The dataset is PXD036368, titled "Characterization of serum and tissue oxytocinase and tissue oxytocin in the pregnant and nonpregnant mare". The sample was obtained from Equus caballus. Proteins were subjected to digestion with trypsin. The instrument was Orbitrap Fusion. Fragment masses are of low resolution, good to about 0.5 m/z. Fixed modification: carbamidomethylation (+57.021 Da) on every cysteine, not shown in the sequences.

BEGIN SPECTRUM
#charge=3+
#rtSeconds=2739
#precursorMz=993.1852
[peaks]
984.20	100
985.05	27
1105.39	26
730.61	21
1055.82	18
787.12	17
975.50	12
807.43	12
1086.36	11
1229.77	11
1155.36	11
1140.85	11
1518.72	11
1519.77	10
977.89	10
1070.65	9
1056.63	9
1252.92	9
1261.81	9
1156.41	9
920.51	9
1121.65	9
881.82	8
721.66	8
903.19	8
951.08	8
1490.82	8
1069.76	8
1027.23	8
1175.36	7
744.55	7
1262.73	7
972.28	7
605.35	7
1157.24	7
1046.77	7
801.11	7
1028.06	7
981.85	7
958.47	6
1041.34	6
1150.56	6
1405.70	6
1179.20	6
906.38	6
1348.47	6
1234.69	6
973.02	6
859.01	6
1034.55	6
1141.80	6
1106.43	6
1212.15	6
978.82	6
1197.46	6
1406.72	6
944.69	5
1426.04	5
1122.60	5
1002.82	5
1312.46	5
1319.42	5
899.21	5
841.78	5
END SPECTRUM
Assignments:
- 605.35: y5
- 807.43: y7 +SD
- 920.51: y8 +L
- 1034.55: y9 +N
- 1121.65: y10 +S
- 1234.69: y11 +L
- 730.61: y14^2 +PGA
- 787.12: y15^2 +L
- 958.47: y18^2 +LDD
- 1027.23: y19^2 +H
- 1055.82: y20^2 +G
- 1105.39: y21^2 +V
- 1140.85: y22^2 +A
- 1261.81: y24^2 +T[Formyl]L
- 1405.70: b14
- 1518.72: b15 +L
- 1086.36: b22^2
- 1312.46: b26^2
- 1122.60: y10 isotope
- 1406.72: b14 isotope
- 1519.77: b15 isotope
Leading candidate: VGDALT[Formyl]LAVGHLDDLPGALSNLSDLHAHK (good)
PTMs: formylation on T6 | Error: +1.1 ppm | Matched intensity: 34% | Precursor neutral mass: 2976.534 Da | Residues the ladder does not order: V1-L5, T6-L7, L12-D14, P16-A18, S23-D24, L25-H26, A27-K29